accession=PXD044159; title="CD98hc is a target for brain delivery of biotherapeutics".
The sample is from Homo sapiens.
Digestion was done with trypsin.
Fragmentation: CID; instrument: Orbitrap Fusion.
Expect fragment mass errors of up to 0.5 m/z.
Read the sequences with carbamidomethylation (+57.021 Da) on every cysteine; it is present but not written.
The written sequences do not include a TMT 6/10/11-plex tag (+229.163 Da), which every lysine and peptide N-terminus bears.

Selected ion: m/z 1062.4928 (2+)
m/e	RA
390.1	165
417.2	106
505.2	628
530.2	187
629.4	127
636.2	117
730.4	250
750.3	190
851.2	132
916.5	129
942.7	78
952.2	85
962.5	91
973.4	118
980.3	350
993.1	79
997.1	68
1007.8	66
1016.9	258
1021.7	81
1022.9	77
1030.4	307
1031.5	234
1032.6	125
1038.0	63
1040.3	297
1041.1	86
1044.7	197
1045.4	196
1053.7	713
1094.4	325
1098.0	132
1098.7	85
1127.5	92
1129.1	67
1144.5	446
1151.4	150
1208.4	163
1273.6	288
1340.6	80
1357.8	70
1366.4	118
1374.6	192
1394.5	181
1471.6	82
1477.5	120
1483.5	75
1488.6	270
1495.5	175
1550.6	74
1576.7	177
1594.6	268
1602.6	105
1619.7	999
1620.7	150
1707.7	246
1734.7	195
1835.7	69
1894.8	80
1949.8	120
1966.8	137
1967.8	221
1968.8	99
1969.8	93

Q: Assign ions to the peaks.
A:
1619.7  y14
1053.7  p-H2O(2+)
505.2  b2
1144.5  y10
980.3  b6
1094.4  b7
1030.4  y9
1273.6  y11
1488.6  y13
1594.6  b12
730.4  y6
1707.7  b13
1031.5  y9+i
1734.7  y15
1374.6  y12
750.3  b4
530.2  y4
1394.5  b10
1576.7  b12-H2O
1495.5  b11
390.1  b1
1208.4  b9
1151.4  b8
1620.7  y14+i
851.2  b5
916.5  y7
629.4  y5
1477.5  b11-H2O
1949.8  b15
973.4  y8
636.2  b3
417.2  y3
1602.6  y14-NH3
1127.5  y10-NH3
1471.6  y13-NH3
1835.7  b14

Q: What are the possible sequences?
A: CDMNTENGGWTVIQNR
Assignment confidence: firm

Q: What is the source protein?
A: Fibrinogen beta chain (FGB, P02675), residues 270 to 285.